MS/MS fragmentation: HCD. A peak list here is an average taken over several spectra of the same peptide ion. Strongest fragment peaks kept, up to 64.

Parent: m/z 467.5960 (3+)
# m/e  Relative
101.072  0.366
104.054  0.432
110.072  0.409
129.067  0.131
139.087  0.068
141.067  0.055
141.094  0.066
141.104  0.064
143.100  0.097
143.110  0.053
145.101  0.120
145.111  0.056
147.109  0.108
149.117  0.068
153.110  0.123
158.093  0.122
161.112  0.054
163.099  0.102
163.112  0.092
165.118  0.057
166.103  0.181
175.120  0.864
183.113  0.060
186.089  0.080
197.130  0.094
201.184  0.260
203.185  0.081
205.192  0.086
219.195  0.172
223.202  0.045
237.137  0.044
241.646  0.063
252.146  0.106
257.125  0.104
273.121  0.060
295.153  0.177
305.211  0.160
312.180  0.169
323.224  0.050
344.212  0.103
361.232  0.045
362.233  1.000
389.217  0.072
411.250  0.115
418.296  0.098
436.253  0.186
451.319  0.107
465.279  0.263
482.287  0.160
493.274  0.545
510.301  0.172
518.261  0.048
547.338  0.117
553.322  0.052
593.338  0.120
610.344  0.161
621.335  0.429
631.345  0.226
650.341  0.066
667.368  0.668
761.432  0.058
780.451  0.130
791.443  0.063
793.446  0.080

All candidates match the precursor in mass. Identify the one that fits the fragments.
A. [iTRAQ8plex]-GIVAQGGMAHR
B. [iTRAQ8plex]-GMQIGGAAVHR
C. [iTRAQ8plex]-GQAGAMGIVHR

Select B ([iTRAQ8plex]-GMQIGGAAVHR). The b and y ion matches total 3 for A, 13 for B and 4 for C.

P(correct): 99%
Assigned peaks:
- immonium Q, 101.072
- immonium M, 104.054
- immonium H, 110.072
- internal-GA, 129.067
- y1-NH3, 158.093
- y1, 175.120
- internal-GGA, 186.089
- internal-VH, 237.137
- y4 2+, 241.646
- internal-GGAA, 257.125
- y2-NH3, 295.153
- whole tag, 305.211
- y2, 312.180
- b1, 362.233
- y3, 411.250
- a2, 465.279
- y4, 482.287
- b2, 493.274
- y5, 553.322
- a3, 593.338
- y6, 610.344
- b3, 621.335
- y7-NH3, 650.341
- y7, 667.368
- y8, 780.451
- b5, 791.443